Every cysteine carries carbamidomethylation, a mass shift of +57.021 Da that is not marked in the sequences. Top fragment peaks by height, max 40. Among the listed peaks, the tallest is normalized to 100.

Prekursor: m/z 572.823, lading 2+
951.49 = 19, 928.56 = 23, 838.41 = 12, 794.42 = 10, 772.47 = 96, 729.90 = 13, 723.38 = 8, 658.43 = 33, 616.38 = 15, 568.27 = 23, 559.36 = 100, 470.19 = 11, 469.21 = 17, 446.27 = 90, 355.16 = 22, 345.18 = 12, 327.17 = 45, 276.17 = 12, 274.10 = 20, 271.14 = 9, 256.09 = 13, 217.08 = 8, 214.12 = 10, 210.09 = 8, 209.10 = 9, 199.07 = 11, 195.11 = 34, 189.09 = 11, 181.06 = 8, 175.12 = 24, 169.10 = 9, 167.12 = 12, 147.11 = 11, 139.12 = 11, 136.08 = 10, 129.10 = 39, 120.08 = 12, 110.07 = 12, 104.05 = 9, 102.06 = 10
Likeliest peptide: ESGVNVIGLTR
Estimated probability: 99%
Calculated mass: 1143.6248 Da
Bonds covered: 8 of 10
From protein: Transcription attenuation protein MtrB (mtrB, A0ABT6TF64)
Location: 16-26
Observed mass: 1143.631 Da
Annotation:
951.49 = 19 (?), 928.56 = 23 (y9), 838.41 = 12 (?), 794.42 = 10 (?), 772.47 = 96 (y7), 729.90 = 13 (?), 723.38 = 8 (?), 658.43 = 33 (y6), 616.38 = 15 (?), 568.27 = 23 (b6-H2O), 559.36 = 100 (y5), 470.19 = 11 (b5-NH3), 469.21 = 17 (b5-H2O), 446.27 = 90 (y4), 355.16 = 22 (b4-H2O), 345.18 = 12 (?), 327.17 = 45 (?), 276.17 = 12 (y2), 274.10 = 20 (b3), 271.14 = 9 (int. GVN), 256.09 = 13 (b3-H2O), 217.08 = 8 (b2), 214.12 = 10 (int. VN), 210.09 = 8 (?), 209.10 = 9 (?), 199.07 = 11 (b2-H2O), 195.11 = 34 (?), 189.09 = 11 (a2), 181.06 = 8 (?), 175.12 = 24 (y1), 169.10 = 9 (?), 167.12 = 12 (?), 147.11 = 11 (?), 139.12 = 11 (?), 136.08 = 10 (?), 129.10 = 39 (?), 120.08 = 12 (?), 110.07 = 12 (?), 104.05 = 9 (?), 102.06 = 10 (a1)

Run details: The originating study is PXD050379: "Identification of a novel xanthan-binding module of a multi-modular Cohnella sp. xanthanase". Species of origin: Cohnella sp. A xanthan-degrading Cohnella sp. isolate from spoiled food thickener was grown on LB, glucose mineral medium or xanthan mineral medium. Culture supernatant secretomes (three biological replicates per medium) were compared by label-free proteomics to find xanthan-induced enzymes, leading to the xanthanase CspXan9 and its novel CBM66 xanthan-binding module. Sample conditions: strain: 56 VKM B-36720; genome: JAZDQE000000000; material: culture supernatant (secretome); extract: in-gel tryptic digest. Enzyme: trypsin. Instrument = Q Exactive HF; fragmentation = HCD.